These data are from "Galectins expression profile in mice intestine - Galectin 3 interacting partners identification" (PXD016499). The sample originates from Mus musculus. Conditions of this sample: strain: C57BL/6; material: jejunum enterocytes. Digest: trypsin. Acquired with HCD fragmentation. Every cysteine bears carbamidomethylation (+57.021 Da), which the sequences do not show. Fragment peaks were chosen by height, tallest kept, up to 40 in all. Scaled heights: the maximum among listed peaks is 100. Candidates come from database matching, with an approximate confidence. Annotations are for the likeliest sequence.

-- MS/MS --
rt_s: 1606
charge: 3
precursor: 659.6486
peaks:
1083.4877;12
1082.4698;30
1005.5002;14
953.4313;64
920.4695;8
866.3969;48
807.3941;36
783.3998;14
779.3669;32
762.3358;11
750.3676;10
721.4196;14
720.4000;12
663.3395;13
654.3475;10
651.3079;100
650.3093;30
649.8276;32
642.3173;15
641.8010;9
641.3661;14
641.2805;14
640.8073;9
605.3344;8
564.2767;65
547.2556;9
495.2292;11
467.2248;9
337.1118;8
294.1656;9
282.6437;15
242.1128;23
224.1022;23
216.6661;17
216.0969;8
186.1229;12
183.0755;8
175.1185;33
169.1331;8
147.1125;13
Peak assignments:
y1 175.1185
y3 467.2248
y4 564.2767
y4^2 282.6437
y5 651.3079
y6 779.3669
y7 866.3969
y8 953.4313
y9 1082.4698
b2 242.1128
y4-NH3 547.2556
y6-NH3 762.3358
b2-H2O 224.1022
b6-H2O 605.3344
internal GK 186.1229
internal SQ 216.0969
Putative IDs:
1. [+42.0106]-AQGKPVSGQESSQSPYER [probable, 85%]
Calculated mass: 1975.9235 Da
Bonds covered: 9 of 17
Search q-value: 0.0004
Protein match: Protein transport protein Sec31A (Sec31a, Q3UPL0)
Observed mass: 1975.924 Da